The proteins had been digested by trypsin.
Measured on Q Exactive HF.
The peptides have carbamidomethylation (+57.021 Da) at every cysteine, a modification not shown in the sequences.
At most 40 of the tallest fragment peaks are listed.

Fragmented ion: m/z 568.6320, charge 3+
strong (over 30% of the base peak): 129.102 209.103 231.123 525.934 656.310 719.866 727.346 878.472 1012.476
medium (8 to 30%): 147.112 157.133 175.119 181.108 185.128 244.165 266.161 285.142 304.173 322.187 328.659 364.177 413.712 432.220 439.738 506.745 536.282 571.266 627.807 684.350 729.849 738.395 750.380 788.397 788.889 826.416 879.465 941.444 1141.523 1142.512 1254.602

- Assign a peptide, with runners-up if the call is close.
  KHALLEADVASHQER
Probability correct: 0.99

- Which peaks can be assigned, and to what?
  y6 = 727.346; y5 = 656.310; y14^3+ = 525.934; b8 = 878.472; y13^2+ = 719.866; internal HA = 209.103; y9 = 1012.476; y3 = 432.220; y1 = 175.119; b8^2+ = 439.738; y6^2+ = 364.177; y7^2+ = 413.712; y5^2+ = 328.659; y4^2+ = 285.142; y7 = 826.416; y8 = 941.444; y10 = 1141.523; y14^2+ = 788.397; b2 = 266.161; y11^2+ = 627.807; internal AL = 185.128; y12^2+ = 684.350; y9^2+ = 506.745; y10^2+ = 571.266; internal AL-CO = 157.133; internal HA-CO = 181.108; internal HAL = 322.187; y11 = 1254.602